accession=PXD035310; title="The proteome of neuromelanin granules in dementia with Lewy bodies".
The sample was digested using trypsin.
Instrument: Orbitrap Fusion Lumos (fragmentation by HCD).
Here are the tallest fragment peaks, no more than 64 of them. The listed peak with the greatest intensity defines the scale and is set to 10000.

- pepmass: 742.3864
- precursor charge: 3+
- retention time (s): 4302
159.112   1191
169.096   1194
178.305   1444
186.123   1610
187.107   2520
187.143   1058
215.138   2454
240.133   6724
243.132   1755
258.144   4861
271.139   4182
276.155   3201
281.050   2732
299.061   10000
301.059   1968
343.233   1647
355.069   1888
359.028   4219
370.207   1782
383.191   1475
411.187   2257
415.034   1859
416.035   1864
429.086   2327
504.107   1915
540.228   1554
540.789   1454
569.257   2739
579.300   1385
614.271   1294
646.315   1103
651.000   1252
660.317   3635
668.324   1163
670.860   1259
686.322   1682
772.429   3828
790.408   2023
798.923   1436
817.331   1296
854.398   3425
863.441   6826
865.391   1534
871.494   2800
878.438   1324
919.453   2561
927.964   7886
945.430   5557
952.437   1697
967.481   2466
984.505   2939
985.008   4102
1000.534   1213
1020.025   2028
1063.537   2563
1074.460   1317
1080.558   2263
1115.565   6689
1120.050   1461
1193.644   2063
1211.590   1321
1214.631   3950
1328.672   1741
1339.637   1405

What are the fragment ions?
276.155 = y2 +EK, 660.317 = y6, 854.398 = y7 +H(+57.02), 967.481 = y8 +I, 1080.558 = y9 +I, 540.789 = y9++, 1193.644 = y10 +L, 670.860 = y11++ +F, 798.923 = y13++ +QQ, 863.441 = y14++ +E, 927.964 = y15++ +E, 984.505 = y16++ +L, 1020.025 = y17++ +A, 1063.537 = y18++ +S, 187.107 = b2 +VS, 258.144 = b3 +A, 790.408 = y13-NH3++, 919.453 = y15-NH3++, 169.096 = b2-H2O, 240.133 = b3-H2O, 159.112 = a2, 985.008 = y16++ isotope

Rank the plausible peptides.
VSALEEQQFLIIH(+57.02)PTADEK (strong)

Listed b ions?
b2 and b3.